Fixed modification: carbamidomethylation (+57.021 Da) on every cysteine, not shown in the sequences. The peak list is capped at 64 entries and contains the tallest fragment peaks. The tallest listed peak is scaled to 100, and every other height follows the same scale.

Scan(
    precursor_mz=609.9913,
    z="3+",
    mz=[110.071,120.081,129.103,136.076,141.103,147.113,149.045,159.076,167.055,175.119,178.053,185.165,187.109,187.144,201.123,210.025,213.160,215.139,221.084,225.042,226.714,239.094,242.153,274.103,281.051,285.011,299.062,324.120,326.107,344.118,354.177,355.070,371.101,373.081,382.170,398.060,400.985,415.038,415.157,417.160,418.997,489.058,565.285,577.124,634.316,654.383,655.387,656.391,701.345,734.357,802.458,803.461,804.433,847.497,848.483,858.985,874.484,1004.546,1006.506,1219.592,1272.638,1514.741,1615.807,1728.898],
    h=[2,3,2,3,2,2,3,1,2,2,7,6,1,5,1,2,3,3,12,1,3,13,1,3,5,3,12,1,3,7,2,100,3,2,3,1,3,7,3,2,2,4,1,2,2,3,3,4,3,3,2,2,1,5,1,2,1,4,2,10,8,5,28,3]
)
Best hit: VITLEPDRPEVFEQR [probable, 90%]
Monoisotopic mass: 1826.9527 Da; Intensity explained: 17%; Cleavages seen: 5 of 14; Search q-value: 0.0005; Source protein: Tetratricopeptide repeat protein 13 (TTC13, Q8NBP0); Residues: 208-222; Taxon: Homo sapiens; Order taken from the database: T3-L4, P6-Q14
Marked peaks:
175.119 y1 +R
1272.638 y10
701.345 y11 2+ +E
1615.807 y13 +TL
1728.898 y14 +I
213.160 b2 +VI
1004.546 b9-NH3
185.165 a2
120.081 imm(F)

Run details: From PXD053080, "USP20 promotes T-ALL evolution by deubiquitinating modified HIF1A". Species of origin: Homo sapiens. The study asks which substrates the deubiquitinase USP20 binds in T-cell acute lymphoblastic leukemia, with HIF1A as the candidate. Conditions of this sample: material: cell lysate immunoprecipitate; genotype: USP20-Flag overexpression; treatment: anti-Flag (USP20-Flag) pull-down. The protein sample was treated with trypsin for digestion. The spectra were recorded on Orbitrap Exploris 480. Multiply charged fragments may be listed at their singly charged m/z, since the data were charge-deconvoluted.